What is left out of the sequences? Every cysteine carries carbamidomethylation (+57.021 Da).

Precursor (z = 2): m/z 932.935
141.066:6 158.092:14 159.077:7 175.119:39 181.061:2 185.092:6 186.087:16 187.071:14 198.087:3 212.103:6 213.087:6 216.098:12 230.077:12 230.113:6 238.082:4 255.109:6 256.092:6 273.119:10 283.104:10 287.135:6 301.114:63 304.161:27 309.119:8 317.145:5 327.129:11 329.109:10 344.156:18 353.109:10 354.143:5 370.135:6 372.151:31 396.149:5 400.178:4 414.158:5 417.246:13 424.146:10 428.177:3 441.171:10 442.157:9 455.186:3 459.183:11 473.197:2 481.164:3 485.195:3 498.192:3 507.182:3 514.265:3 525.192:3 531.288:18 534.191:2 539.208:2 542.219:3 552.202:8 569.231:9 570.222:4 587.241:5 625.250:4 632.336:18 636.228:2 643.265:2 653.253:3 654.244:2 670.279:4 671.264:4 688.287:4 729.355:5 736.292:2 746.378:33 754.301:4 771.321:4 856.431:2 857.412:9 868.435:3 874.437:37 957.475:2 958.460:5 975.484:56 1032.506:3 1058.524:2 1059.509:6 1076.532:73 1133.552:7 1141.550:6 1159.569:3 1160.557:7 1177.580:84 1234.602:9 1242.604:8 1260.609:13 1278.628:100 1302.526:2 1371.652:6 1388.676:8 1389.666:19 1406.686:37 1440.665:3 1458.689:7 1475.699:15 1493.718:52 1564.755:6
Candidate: ADNASQTTTTQNTNIER
Posterior probability: 0.99
Monoisotopic mass: 1863.8559 Da; Explained intensity: 82%; Bond coverage: 15 of 16; Measured neutral mass: 1863.855 Da
Interpreted peaks: 175.119 = y(1) | 304.161 = y(2) | 417.246 = y(3) | 531.288 = y(4) | 632.336 = y(5) | 746.378 = y(6) | 874.437 = y(7) | 975.484 = y(8) | 1076.532 = y(9) | 1177.580 = y(10) | 1278.628 = y(11) | 1406.686 = y(12) | 1493.718 = y(13) | 1564.755 = y(14) | 187.071 = b(2) | 301.114 = b(3) | 372.151 = b(4) | 459.183 = b(5) | 587.241 = b(6) | 688.287 = b(7) | 158.092 = y(1)-NH3 | 287.135 = y(2)-NH3 | 514.265 = y(4)-NH3 | 729.355 = y(6)-NH3 | 856.431 = y(7)-H2O | 857.412 = y(7)-NH3 | 957.475 = y(8)-H2O | 958.460 = y(8)-NH3 | 1058.524 = y(9)-H2O | 1059.509 = y(9)-NH3 | 1159.569 = y(10)-H2O | 1160.557 = y(10)-NH3 | 1260.609 = y(11)-H2O | 1388.676 = y(12)-H2O | 1389.666 = y(12)-NH3 | 1475.699 = y(13)-H2O | 283.104 = b(3)-H2O | 354.143 = b(4)-H2O | 441.171 = b(5)-H2O | 442.157 = b(5)-NH3 | 569.231 = b(6)-H2O | 670.279 = b(7)-H2O | 671.264 = b(7)-NH3 | 771.321 = b(8)-H2O | 159.077 = a(2) | 273.119 = a(3) | 344.156 = a(4) | 186.087 = NA internal | 198.087 = SQ-H2O internal | 212.103 = QT-H2O internal | 216.098 = SQ internal | 230.077 = DN internal | 230.113 = QT internal | 317.145 = SQT internal

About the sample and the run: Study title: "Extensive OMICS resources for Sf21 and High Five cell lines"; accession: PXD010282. Species in the dataset: Spodoptera frugiperda and Trichoplusia ni. The sample: strain: Sf21; material: cells; extract: tryptic peptides, high pH reversed-phase prefractionated; method: MaxQuant Andromeda peak list, HCD FTMS. Proteins were cut into peptides with trypsin. The software merged each recognised isotope cluster into one peak at charge 1.